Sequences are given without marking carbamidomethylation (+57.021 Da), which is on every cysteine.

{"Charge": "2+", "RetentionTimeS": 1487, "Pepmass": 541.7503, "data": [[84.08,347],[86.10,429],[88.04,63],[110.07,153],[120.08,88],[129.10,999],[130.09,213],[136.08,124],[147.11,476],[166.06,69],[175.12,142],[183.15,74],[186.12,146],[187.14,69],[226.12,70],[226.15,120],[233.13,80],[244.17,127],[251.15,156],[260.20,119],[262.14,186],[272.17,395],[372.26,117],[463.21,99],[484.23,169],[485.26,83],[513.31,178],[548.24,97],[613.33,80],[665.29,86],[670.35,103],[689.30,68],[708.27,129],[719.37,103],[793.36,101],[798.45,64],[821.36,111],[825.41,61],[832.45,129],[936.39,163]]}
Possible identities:
#1 DRFECIDK - 0.99
Modifications: only the fixed ones | Molecular formula: C45H71N13O16S | Monoisotopic mass: 1081.4862 Da | Precursor mass error: -0.2 ppm | Intensity explained: 54% | Bonds covered: 5 of 7 | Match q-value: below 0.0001 | Source protein: Transferrin (A0A7M7QMN1) | Location: 62-69 | Measured neutral mass: 1081.486 Da
Fragment assignments:
ion	m/z
y1 +K	147.11
y2 +D	262.14
y7++	484.23
b4	548.24
b5 +C	708.27
b6 +I	821.36
b7 +D	936.39
y1-H2O	129.10
y1-NH3	130.09
y6-H2O	793.36
a1	88.04
imm K-NH3	84.08
imm L/I	86.10
imm F	120.08

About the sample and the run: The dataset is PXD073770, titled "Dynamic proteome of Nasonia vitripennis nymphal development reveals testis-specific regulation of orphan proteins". This sample is of Nasonia vitripennis origin. The peptides result from digestion with trypsin. The peptides were measured on Q Exactive HF.